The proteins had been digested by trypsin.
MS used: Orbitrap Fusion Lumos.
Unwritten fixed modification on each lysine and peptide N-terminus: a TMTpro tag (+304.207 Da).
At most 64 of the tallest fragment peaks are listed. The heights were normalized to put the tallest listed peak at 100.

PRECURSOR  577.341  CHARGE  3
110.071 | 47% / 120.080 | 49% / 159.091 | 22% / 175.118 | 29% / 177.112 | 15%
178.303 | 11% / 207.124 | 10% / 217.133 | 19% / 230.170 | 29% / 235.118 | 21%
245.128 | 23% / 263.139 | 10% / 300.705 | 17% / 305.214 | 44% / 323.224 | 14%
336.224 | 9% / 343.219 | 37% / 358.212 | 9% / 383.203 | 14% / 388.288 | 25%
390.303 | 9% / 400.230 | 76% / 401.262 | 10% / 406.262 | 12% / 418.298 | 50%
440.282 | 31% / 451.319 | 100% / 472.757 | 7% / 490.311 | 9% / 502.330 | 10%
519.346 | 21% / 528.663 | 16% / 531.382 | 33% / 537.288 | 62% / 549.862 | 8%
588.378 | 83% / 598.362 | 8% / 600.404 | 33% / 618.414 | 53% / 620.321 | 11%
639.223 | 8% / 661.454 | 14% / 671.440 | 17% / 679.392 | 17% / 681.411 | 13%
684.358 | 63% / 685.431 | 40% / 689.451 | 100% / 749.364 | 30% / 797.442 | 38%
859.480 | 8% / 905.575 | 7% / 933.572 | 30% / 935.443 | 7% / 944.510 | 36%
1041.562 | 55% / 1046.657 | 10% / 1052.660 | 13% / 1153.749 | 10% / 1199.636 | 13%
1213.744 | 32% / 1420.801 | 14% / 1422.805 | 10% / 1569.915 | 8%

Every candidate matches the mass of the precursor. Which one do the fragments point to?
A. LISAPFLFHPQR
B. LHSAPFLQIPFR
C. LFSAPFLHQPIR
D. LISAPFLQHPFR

Candidate A: LISAPFLFHPQR.

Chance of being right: 99%
Annotated peaks: imm(H) (110.071); imm(F) (120.080); y1 (175.118); int(HP-CO) (207.124); int(PF-CO) (217.133); int(HP) (235.118); int(PF) (245.128); intact tag (305.214); int(PFL) (358.212); y3-NH3 (383.203); a1 (390.303); y3 (400.230); b1 (418.298); y7 2+ (472.757); b2 (531.382); y4 (537.288); b3-H2O (600.404); b3 (618.414); a4 (661.454); b4-H2O (671.440); y5 (684.358); b4 (689.451); y6 (797.442); a6 (905.575); b6 (933.572); y7 (944.510); y8 (1041.562); b7 (1046.657); y10 (1199.636)